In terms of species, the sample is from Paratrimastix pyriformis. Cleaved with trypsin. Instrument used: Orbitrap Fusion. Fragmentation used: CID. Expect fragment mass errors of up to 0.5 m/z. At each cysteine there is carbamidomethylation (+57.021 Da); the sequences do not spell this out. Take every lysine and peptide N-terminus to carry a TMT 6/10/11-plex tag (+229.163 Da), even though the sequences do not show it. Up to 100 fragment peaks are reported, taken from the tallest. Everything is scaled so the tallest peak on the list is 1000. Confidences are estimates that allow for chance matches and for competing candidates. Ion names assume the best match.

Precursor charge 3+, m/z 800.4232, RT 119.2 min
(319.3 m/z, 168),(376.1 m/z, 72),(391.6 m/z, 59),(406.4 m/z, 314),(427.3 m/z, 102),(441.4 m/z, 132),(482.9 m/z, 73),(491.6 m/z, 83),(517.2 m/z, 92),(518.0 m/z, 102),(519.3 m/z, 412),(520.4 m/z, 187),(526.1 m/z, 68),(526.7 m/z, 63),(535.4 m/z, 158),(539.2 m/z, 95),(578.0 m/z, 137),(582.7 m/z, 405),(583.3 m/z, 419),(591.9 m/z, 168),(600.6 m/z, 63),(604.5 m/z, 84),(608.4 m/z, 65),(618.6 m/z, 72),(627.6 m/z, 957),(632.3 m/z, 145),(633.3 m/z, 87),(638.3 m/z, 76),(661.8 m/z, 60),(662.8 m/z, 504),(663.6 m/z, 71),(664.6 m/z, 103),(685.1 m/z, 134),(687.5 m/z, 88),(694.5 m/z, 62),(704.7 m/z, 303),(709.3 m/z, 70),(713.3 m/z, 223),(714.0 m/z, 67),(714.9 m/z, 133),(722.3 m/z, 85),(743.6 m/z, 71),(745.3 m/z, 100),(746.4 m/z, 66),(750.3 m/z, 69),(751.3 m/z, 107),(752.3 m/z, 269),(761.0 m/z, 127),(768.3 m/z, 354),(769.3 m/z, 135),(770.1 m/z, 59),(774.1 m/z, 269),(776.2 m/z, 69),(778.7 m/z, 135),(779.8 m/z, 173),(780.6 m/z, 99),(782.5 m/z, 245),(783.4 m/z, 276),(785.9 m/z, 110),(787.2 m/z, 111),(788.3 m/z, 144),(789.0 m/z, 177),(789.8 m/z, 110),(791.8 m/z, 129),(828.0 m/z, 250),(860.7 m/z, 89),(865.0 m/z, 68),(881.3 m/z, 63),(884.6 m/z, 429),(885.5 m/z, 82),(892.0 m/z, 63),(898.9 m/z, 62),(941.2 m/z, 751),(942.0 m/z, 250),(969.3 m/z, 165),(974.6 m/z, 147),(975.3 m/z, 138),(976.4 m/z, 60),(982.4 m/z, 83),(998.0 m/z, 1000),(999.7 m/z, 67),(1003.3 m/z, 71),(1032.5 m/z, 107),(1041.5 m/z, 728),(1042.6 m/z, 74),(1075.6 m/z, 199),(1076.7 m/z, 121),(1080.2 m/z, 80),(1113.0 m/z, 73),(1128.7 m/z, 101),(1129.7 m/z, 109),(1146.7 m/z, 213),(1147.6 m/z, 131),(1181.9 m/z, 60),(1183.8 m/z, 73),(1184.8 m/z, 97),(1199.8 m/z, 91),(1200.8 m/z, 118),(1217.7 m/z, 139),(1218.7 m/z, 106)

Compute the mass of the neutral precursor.
2398.248 Da, which is the difference m/z − 1.00728 multiplied by 3.

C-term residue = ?
R (arginine).

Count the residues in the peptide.
Residues: 21.

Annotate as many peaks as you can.
319.3: y3 | 406.4: y4 | 441.4: b6^2 | 519.3: y5 | 520.4: y5 13C | 535.4: b8^2 | 591.9: b9^2 | 627.6: b10^2 | 662.8: b11^2 | 782.5: b5 | 828.0: b14^2 | 860.7: y8 | 884.6: b15^2 | 941.2: b16^2 | 974.6: y9 | 998.0: b17^2 | 1041.5: b18^2 | 1075.6: y10 | 1076.7: y10 13C | 1146.7: y11 | 1147.6: y11 13C | 1217.7: y12 | 1218.7: y12 13C

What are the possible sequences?
GHDGWVTSLAATNDLIISGSR (0.99)

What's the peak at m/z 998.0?
The peak at m/z 998.0 belongs to b17^2, i.e. the first 17 residues (GHDGWVTSLAATNDLII), charge 2+.

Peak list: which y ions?
y3, y4, y5, y8, y9, y10, y11 and y12.

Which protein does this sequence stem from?
Guanine nucleotide-binding protein (PAPYR_234, A0ABQ8UVT2), residues 19 to 39.